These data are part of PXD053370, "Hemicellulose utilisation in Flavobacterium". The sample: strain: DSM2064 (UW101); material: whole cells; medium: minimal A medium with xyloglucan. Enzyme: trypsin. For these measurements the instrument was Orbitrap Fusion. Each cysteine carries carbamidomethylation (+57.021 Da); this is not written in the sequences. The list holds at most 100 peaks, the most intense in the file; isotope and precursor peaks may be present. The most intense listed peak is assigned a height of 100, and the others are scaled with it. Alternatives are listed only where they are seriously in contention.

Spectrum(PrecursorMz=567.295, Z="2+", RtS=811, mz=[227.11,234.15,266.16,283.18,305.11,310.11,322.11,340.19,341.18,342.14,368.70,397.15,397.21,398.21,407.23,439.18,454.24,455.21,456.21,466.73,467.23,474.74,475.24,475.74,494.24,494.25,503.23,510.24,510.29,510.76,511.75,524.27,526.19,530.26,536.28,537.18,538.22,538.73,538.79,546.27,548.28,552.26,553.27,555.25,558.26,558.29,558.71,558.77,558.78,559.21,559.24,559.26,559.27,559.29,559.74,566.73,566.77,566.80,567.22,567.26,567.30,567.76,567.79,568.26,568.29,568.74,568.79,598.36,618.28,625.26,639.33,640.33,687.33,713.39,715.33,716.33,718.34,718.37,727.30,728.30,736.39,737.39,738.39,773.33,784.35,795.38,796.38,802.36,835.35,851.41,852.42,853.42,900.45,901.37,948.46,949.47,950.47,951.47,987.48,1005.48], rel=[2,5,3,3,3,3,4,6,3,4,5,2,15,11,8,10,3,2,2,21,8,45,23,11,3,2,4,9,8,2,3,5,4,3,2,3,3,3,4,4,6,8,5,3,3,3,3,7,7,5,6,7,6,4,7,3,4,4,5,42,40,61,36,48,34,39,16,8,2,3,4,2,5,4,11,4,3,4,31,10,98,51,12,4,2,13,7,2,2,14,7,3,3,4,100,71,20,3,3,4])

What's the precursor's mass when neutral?
By the relation M = (m/z − 1.00728) × 2, M is 1132.575 Da.

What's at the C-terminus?
K, lysine.

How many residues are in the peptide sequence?
It has 10 residues.

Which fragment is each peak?
y2 = 234.15 | y3 = 397.21 | y4 = 510.29 | y5 = 639.33 | y6 = 736.39 | y6^2+ = 368.70 | y7 = 851.41 | y8 = 948.46 | y8^2+ = 474.74 | y9^2+ = 538.79 | b3 = 283.18 | b4 = 398.21 | b8 = 900.45 | b9 = 987.48 | b9^2+ = 494.24 | y6-18 = 718.37 | p-18^2+ = 558.29 | p-17^2+ = 558.78 | p^2+ = 567.30 | int PEI = 340.19 | int KPD = 341.18 | int PDPE = 439.18 | int PDPEI = 552.26 | int PDPEIY = 715.33 | y8^2+ isotope = 475.24 | y8^2+ 2nd isotope = 475.74 | int PDPEI isotope = 553.27 | p^2+ isotope = 567.79 | y5 isotope = 640.33 | y6 isotope = 737.39 | y6 2nd isotope = 738.39 | y7 isotope = 852.42 | y7 2nd isotope = 853.42 | y8 isotope = 949.47 | y8 2nd isotope = 950.47 | y8 3rd isotope = 951.47

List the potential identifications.
GKPDPEIYSK (99%)

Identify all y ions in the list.
y2, y3, y4, y5, y6, y7, y8 and y9.

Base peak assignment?
The signal at m/z 948.46 is annotated y8: the last 8 residues (PDPEIYSK), charge 1+.